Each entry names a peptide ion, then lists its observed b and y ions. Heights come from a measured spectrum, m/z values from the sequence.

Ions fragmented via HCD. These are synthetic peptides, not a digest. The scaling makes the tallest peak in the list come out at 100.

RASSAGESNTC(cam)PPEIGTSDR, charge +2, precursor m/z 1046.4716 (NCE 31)
- 175.12: 100 [y1]
- 377.18: 7 [y3]
- 402.21: 5 [b4]
- 535.25: 11 [y5]
- 648.33: 40 [y6]
- 659.31: 29 [b7]
- 860.39: 7 [b9]
- 961.43: 13 [b10]
- 971.48: 38 [y9]
- 1121.46: 50 [b11]
- 1131.51: 8 [y10]
- 1218.52: 6 [b12]
- 1433.63: 20 [y13]
- 1444.61: 22 [b14]
- 1557.70: 11 [b15]
- 1917.82: 28 [b19]
- 1935.83: 10 [y19]

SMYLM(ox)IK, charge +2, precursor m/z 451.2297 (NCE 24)
- 147.11: 2 [y1]
- 219.08: 24 [b2]
- 260.20: 3 [y2]
- 342.19: 7 [y5 2+]
- 382.14: 3 [b3]
- 407.23: 9 [y3]
- 407.71: 4 [y6 2+]
- 495.23: 1 [b4]
- 520.32: 22 [y4]
- 642.26: 1 [b5]
- 683.38: 100 [y5]
- 755.35: 1 [b6]
- 814.42: 3 [y6]

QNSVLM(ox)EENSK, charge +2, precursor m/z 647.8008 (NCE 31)
- 147.11: 11 [y1]
- 234.14: 20 [y2]
- 243.11: 24 [b2]
- 330.14: 15 [b3]
- 348.19: 22 [y3]
- 429.21: 3 [b4]
- 433.70: 16 [y7 2+]
- 477.23: 19 [y4]
- 606.27: 45 [y5]
- 753.31: 78 [y6]
- 866.39: 100 [y7]
- 965.46: 19 [y8]
- 1052.49: 41 [y9]
- 1148.49: 2 [b10]
- 1166.54: 9 [y10]

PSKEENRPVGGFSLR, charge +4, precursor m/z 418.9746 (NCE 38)
- 157.10: 9 [b3 2+]
- 175.12: 47 [y1]
- 185.09: 7 [b2]
- 188.12: 2 [y3 2+]
- 221.62: 1 [b4 2+]
- 261.66: 3 [y4 2+]
- 281.14: 4 [b7 3+]
- 286.14: 2 [b5 2+]
- 288.20: 27 [y2]
- 313.19: 3 [b3]
- 313.49: 5 [b8 3+]
- 346.52: 2 [b9 3+]
- 365.52: 1 [b10 3+]
- 375.24: 100 [y3]
- 416.74: 1 [y8 2+]
- 421.21: 18 [b7 2+]
- 442.23: 3 [b4]
- 469.74: 3 [b8 2+]
- 494.79: 2 [y9 2+]
- 496.94: 2 [y13 3+]
- 500.26: 1 [b14 3+]
- 519.27: 3 [b9 2+]
- 522.30: 12 [y4]
- 547.78: 3 [b10 2+]
- 551.81: 10 [y10 2+]
- 571.27: 1 [b5]
- 576.29: 9 [b11 2+]
- 579.32: 8 [y5]
- 616.33: 8 [y11 2+]
- 636.35: 15 [y6]
- 680.85: 25 [y12 2+]
- 685.32: 1 [b6]
- 693.34: 1 [b13 2+]
- 735.41: 2 [y7]
- 832.47: 8 [y8]
- 841.42: 4 [b7]
- 1151.58: 1 [b11]

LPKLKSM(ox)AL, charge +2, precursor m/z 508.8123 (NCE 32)
- 132.10: 40 [y1]
- 203.14: 14 [y2]
- 211.14: 10 [b2]
- 339.24: 6 [b3]
- 350.17: 2 [y3]
- 403.74: 11 [y7 2+]
- 407.75: 2 [b7 2+]
- 437.21: 3 [y4]
- 443.26: 11 [b8 2+]
- 452.27: 100 [y8 2+]
- 565.30: 8 [y5]
- 580.42: 2 [b5]
- 678.39: 31 [y6]
- 806.48: 29 [y7]
- 903.53: 20 [y8]

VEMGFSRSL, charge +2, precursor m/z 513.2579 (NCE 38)
- 132.10: 3 [y1]
- 219.13: 3 [y2]
- 229.12: 47 [b2]
- 305.17: 1 [y5 2+]
- 375.24: 3 [y3]
- 462.27: 23 [y4]
- 609.34: 16 [y5]
- 666.36: 81 [y6]
- 797.40: 100 [y7]
- 926.44: 26 [y8]

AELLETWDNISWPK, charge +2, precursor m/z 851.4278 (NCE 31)
- 147.11: 33 [y1]
- 201.09: 100 [b2]
- 244.17: 73 [y2]
- 314.17: 91 [b3]
- 427.26: 15 [b4]
- 430.24: 33 [y3]
- 517.28: 27 [y4]
- 859.43: 23 [y7]
- 1045.51: 30 [y8]
- 1146.56: 41 [y9]
- 1275.60: 29 [y10]

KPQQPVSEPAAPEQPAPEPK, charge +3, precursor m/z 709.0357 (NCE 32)
- 147.11: 3 [y1]
- 187.11: 1 [y3 2+]
- 226.15: 15 [b2]
- 241.64: 1 [b4 2+]
- 244.17: 65 [y2]
- 290.17: 2 [b5 2+]
- 319.68: 6 [y6 2+]
- 339.70: 3 [b6 2+]
- 354.21: 2 [b3]
- 373.21: 1 [y3]
- 383.22: 3 [b7 2+]
- 383.71: 2 [y7 2+]
- 447.74: 9 [b8 2+]
- 448.23: 5 [y8 2+]
- 470.26: 51 [y4]
- 482.27: 18 [b4]
- 496.26: 20 [b9 2+]
- 496.76: 86 [y9 2+]
- 531.78: 10 [b10 2+]
- 532.27: 20 [y10 2+]
- 541.30: 11 [y5]
- 567.30: 6 [b11 2+]
- 567.79: 3 [y11 2+]
- 579.32: 2 [b5]
- 615.83: 1 [b12 2+]
- 616.32: 15 [y12 2+]
- 638.35: 100 [y6]
- 678.39: 21 [b6]
- 744.38: 1 [b14 2+]
- 765.43: 9 [b7]
- 766.41: 18 [y7]
- 894.47: 63 [b8]
- 895.45: 39 [y8]
- 992.50: 94 [y9]
- 1062.56: 14 [b10]
- 1063.54: 21 [y10]
- 1133.59: 37 [b11]
- 1134.58: 27 [y11]
- 1231.63: 8 [y12]
- 1359.69: 1 [b13]
- 1360.67: 1 [y13]
- 1447.71: 1 [y14]
- 1487.75: 1 [b14]

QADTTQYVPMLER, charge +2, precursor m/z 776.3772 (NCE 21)
- 175.12: 4 [y1]
- 200.10: 8 [b2]
- 304.16: 4 [y2]
- 315.13: 2 [b3]
- 416.18: 6 [b4]
- 417.25: 2 [y3]
- 517.23: 5 [b5]
- 548.29: 2 [y4]
- 568.79: 1 [y9 2+]
- 645.34: 100 [y5]
- 712.35: 2 [y12 2+]
- 744.41: 29 [y6]
- 808.35: 7 [b7]
- 1035.53: 19 [y8]
- 1136.58: 10 [y9]
- 1237.62: 5 [y10]
- 1352.65: 7 [y11]